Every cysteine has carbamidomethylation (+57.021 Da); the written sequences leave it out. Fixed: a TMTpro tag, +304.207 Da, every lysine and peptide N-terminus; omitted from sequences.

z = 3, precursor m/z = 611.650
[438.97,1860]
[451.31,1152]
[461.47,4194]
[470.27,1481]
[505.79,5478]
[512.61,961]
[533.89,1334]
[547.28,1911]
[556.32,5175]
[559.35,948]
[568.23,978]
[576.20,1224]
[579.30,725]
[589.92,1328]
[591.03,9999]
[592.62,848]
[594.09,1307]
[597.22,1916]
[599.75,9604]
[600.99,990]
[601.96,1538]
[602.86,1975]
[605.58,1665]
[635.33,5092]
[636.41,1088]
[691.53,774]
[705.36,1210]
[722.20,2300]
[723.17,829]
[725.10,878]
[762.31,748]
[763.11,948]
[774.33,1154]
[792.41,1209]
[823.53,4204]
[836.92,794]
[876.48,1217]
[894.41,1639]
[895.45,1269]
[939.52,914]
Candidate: EAAESFATSPLSYR
Confidence: 99%
Elemental formula: C75[13C]7H126N18[15N]2O27; Calculated mass: 1831.9277 Da; Source protein: Pyruvate kinase PKLR (Pklr, P53657); Protein positions: 136-149
Fragment matches: 505.79 -> b7^2; 556.32 -> b8^2; 576.20 -> b3; 591.03 -> b9-18^2; 599.75 -> b9^2; 635.33 -> y5; 636.41 -> y5 iso1; 691.53 -> y13-18^2; 722.20 -> y6; 723.17 -> y6 iso1; 774.33 -> b5-18; 792.41 -> b5; 823.53 -> y7; 894.41 -> y8; 939.52 -> b6

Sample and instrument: Species: Mus musculus. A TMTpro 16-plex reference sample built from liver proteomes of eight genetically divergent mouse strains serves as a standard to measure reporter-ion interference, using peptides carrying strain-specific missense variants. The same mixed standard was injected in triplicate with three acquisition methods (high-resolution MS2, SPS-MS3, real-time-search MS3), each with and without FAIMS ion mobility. The digesting enzyme was trypsin. Fragmentation: CID; instrument: Orbitrap Eclipse. MS2 resolution: low (0.5 m/z tolerance).